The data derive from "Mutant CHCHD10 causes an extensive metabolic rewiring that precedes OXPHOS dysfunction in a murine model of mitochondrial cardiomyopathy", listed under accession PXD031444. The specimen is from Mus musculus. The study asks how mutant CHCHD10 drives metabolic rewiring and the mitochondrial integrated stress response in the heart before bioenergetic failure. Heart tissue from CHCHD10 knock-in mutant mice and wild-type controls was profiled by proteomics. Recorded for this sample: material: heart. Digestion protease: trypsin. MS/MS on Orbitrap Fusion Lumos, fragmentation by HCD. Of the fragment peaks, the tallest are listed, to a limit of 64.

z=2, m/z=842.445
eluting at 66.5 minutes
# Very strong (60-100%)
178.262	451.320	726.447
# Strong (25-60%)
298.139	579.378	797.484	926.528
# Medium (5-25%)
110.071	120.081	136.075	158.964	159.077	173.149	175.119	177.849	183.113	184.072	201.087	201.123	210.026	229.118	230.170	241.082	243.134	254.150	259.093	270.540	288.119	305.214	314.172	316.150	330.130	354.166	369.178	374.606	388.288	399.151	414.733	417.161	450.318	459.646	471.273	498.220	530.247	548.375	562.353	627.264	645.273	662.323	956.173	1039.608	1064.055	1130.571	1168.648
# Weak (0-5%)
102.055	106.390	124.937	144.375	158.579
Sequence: DLSAEELEAFQK(tmtpro) (secure, 99%)
Modifications: a TMTpro tag on K12 | Elemental formula: C68[13C]7H119N15[15N]2O26 | Theoretical neutral mass: 1682.8688 Da | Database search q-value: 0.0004 | From protein: Large ribosomal subunit protein uL11m (Mrpl11, Q9CQF0) | Residues: 158-169 | Species: Mus musculus | Neutral mass: 1682.875 Da | Order not shown by the fragments: D1-L2, A4-E5
Explained peaks: 102.055 [imm E], 120.081 [imm F], 159.077 [int SA], 201.087 [int AE], 201.123 [a(2)], 229.118 [b(2)], 241.082 [int EE-18], 243.134 [int EL], 259.093 [int EE], 288.119 [int SAE], 298.139 [b(3)-18], 305.214 [tag ion], 314.172 [int LEA], 316.150 [b(3)], 330.130 [int AEE], 369.178 [b(4)-18], 417.161 [int SAEE], 451.320 [y(1)], 498.220 [b(5)-18], 562.353 [y(2)-17], 579.378 [y(2)], 627.264 [b(6)-18], 645.273 [b(6)], 726.447 [y(3)], 797.484 [y(4)], 926.528 [y(5)], 1039.608 [y(6)], 1168.648 [y(7)]